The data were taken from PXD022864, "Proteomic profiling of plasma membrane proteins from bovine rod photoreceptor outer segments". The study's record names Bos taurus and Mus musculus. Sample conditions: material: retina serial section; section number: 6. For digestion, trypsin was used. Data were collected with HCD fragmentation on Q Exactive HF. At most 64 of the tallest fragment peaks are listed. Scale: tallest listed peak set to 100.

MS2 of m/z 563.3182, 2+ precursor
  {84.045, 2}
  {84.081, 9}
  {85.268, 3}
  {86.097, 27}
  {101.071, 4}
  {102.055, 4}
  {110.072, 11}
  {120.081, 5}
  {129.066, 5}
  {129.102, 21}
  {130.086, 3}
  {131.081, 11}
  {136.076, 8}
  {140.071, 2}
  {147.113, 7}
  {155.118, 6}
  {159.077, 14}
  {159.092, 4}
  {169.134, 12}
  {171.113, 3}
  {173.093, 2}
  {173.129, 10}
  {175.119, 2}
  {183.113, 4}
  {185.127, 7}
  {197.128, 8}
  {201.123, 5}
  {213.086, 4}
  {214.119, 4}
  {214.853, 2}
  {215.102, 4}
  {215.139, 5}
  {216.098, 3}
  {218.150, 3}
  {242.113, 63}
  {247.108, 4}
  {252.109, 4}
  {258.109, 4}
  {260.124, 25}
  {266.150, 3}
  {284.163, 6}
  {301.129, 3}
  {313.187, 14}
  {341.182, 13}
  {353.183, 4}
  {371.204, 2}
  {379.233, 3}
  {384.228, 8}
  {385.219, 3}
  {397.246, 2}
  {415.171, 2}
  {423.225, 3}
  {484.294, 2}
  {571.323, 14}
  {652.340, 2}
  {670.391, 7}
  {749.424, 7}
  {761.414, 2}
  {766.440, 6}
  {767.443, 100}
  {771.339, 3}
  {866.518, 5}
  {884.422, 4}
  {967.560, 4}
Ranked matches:
* SATVPVSIWR[+10.0083] (confidence 0.99)
Theoretical neutral mass: 1124.6218 Da | Precursor error: +0.1 ppm | Explained intensity: 66% | Bond coverage: 8 of 9
Annotated peaks: y6 767.443 | b3-H2O 242.113 | immonium L/I 86.097 | b3 260.124 | b2 159.077 | y4 571.323 | b4-H2O 341.182 | int. VP-CO 169.134 | a2 131.081 | int. TV-CO 173.129 | y6^2 384.228 | int. VP 197.128 | y5 670.391 | y1 185.127 | int. PVS 284.163 | int. TV 201.123 | y7 866.518 | int. TV-H2O 183.113 | y8 967.560 | immonium W 159.092 | int. PVS-H2O 266.150 | y2 371.204 | int. AT 173.093 | y3 484.294 | int. TVPV 397.246